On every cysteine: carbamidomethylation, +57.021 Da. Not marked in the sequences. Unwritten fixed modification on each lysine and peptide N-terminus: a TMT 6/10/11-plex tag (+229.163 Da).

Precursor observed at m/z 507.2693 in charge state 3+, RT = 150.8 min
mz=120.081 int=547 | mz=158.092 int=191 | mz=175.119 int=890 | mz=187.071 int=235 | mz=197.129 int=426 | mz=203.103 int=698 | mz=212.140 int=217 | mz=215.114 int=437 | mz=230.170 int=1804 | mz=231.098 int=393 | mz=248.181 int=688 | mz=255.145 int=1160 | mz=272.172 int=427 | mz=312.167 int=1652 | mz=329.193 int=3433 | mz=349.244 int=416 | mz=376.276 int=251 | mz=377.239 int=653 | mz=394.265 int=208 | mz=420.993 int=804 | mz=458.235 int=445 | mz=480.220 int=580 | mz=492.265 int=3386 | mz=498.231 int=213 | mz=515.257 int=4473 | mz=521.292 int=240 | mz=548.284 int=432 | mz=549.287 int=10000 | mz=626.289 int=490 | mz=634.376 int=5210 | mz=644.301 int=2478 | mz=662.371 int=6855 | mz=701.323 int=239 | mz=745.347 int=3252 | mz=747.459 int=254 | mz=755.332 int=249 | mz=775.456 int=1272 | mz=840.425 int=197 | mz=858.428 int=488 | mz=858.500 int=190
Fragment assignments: [(549.29, "b3"), (662.37, "b4"), (634.38, "a4"), (515.26, "y5"), (329.19, "y3"), (492.27, "b2"), (745.35, "y7"), (644.30, "y6"), (230.17, "intact tag"), (312.17, "y3-NH3"), (775.46, "b5"), (255.15, "y2-NH3"), (175.12, "y1"), (203.10, "internal-TE-CO"), (377.24, "b1"), (120.08, "Imm-F"), (626.29, "y6-H2O"), (858.43, "y8"), (458.24, "y4"), (272.17, "y2"), (349.24, "a1"), (231.10, "internal-TE"), (747.46, "a5"), (521.29, "a3"), (187.07, "internal-EG"), (498.23, "y5-NH3"), (840.43, "y8-H2O"), (158.09, "y1-NH3"), (858.50, "b6-H2O")]
Possible peptides:
  FDGILTEGEGPR [very high]
Elemental formula: C64[13C]4H107N16[15N]O22
Calculated monoisotopic mass: 1518.7881 Da
Error: -1.3 ppm
Matched intensity: 92%
Cleavages seen: 11 of 11
Protein match: ERO1-like protein alpha (ERO1A, Q96HE7)
Protein positions: 288-299
Protein's organism: Homo sapiens
Order not fixed by the main ion series: none

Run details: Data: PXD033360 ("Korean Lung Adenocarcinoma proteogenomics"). Species: Homo sapiens. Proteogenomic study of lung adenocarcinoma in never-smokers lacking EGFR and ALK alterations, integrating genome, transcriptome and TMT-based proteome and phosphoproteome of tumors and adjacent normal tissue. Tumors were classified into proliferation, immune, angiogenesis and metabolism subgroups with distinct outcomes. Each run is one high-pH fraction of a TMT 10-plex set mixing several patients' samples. Recorded for this sample: material: lung tissue; clinical group: never-smoker lung adenocarcinoma without EGFR or ALK alteration; extract: tryptic peptides, high-pH reversed-phase fraction, global proteome; fraction: 11. The proteins underwent trypsin digestion. Setup: Q Exactive, HCD.